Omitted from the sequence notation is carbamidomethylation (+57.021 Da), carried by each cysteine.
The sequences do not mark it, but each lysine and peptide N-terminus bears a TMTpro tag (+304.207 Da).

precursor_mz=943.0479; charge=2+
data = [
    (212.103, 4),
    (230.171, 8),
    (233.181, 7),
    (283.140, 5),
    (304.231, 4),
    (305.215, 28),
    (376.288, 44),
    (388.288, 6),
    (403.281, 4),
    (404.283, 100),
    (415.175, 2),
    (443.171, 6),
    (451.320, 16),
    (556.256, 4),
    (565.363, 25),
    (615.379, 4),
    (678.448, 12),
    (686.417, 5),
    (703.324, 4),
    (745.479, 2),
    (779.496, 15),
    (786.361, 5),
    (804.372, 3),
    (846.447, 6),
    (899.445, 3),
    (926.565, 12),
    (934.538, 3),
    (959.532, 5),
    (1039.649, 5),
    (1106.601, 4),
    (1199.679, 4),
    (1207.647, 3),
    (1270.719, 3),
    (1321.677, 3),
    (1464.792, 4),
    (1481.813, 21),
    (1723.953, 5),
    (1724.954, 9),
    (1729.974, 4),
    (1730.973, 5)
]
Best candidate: VPNACLFTINK
Certainty: 0.99
Formula: C73[13C]14H143N17[15N]4O22S | Error: +1.3 ppm | Share of listed intensity explained: 83% | Observed mass: 1884.081 Da | Stretches of unproven order: P2-N3
Fragment assignments:
b1	404.283
a1	376.288
cleaved tag	305.215
y2	565.363
y10	1481.813
y1	451.320
y4	779.496
y5	926.565
y3	678.448
PNAC internal	443.171
b5	846.447
PNA internal	283.140
y6	1039.649
b6	959.532
b4	686.417
b3	615.379
b7	1106.601
PNACL internal	556.256
y7	1199.679
PNACLF internal	703.324
y10-NH3	1464.792
PN internal	212.103
b8	1207.647
precursor-NH3 2+	934.538
y8	1270.719

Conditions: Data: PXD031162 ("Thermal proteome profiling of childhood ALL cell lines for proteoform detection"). Sample source (organism): Homo sapiens. Experimental condition: material: cells; health: childhood B cell precursor acute lymphoblastic leukemia; extract: soluble protein after heat treatment; fraction: 56. Cleaved with trypsin. MS/MS on Q Exactive HF, fragmentation by HCD.